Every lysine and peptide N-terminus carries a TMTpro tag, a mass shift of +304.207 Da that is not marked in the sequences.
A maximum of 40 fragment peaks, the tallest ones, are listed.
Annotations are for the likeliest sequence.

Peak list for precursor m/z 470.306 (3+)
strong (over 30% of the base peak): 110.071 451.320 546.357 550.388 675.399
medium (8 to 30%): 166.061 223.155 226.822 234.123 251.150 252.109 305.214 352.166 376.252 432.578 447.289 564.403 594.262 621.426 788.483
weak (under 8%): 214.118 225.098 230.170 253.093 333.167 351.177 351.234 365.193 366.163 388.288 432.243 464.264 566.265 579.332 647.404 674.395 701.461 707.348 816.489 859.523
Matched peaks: 451.32: y(1); 550.39: y(2); 621.43: y(3); 376.25: b(1); 447.29: b(2); 546.36: b(3); 675.40: b(4); 788.48: b(5); 859.52: b(6); 647.40: a(4); 305.21: cleaved tag
Candidate sequences:
1. AAVELAVK: confident
Mods: only the fixed ones
Molecular formula: C52[13C]14H115N11[15N]4O17
Monoisotopic mass: 1407.8946 Da
Intensity explained: 53%

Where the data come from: Proteins were subjected to digestion with trypsin. The instrument in this experiment was Orbitrap Fusion Lumos.